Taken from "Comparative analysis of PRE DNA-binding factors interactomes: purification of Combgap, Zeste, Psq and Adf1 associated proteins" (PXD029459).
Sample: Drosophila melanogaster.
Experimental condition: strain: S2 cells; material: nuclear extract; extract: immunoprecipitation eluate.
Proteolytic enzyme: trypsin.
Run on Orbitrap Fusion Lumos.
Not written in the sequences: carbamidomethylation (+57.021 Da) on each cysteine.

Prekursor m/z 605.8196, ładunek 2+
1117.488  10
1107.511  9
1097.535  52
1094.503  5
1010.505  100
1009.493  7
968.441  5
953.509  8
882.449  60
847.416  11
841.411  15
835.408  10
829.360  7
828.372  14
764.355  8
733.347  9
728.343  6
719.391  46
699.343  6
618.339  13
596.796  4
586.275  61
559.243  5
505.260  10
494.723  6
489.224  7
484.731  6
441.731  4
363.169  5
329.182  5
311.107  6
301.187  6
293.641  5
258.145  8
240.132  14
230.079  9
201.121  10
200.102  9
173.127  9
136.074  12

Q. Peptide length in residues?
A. Number of residues: 11.

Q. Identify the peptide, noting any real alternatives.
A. LSGAYTLEQTK (firm)

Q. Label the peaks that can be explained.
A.
y(4)+ 505.26
y(5)+ 618.34
y(6)+ 719.39
y(7)+ 882.45
y(7)++ 441.73
y(8)+ 953.51
y(9)+ 1010.51
y(10)+ 1097.54
b(2)+ 201.12
b(3)+ 258.15
b(4)+ 329.18
b(8)+ 835.41
b(3)-H2O+ 240.13
a(2)+ 173.13
a(4)+ 301.19
Y immonium 136.07

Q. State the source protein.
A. Longitudinals lacking protein, isoform G (lola, P42283), residues 139 to 149 (other genes whose proteins hold it: 1).